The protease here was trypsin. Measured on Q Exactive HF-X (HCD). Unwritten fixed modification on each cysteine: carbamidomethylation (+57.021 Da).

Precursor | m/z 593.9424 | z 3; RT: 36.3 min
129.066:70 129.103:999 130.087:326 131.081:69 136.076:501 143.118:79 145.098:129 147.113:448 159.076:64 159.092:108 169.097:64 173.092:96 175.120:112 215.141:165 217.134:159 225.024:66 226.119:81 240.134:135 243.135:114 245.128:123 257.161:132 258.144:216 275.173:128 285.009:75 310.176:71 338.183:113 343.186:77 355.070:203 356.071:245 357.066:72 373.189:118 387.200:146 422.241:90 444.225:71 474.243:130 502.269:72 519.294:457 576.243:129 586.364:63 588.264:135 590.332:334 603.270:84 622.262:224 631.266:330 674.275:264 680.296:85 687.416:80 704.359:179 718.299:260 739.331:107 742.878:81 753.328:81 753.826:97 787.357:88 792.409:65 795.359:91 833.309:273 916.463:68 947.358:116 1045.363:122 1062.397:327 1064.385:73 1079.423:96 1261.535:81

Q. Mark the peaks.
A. y1-H2O = 129.103; y1-NH3 = 130.087; y1 = 147.113; imm(W) = 159.092; AP internal = 169.097; PF-CO internal = 217.134; PF internal = 245.128; y2-H2O = 257.161; y2-NH3 = 258.144; y2 = 275.173; b2 = 343.186; PFQ internal = 373.189; y3 = 422.241; APFQ internal = 444.225; y8²⁺ = 474.243; y4-NH3 = 502.269; y4 = 519.294; parent-NH3³⁺ = 588.264; y5 = 590.332; b4 = 603.270; b10-H2O²⁺ = 622.262; b10²⁺ = 631.266; b5 = 718.299; b12²⁺ = 753.328; b12²⁺+i = 753.826; b7 = 947.358; b8-NH3 = 1045.363; b8 = 1062.397; b10 = 1261.535

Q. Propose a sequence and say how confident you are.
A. WREMDDNDKAPFQK
Estimated confidence: almost certain, 99%

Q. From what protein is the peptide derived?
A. ATHMG (ARABIDOPSIS THALIANA HIGH MOBILITY GROUP) transcription factor (Esi_0159_0039, D7FLE3), residues 31 to 44.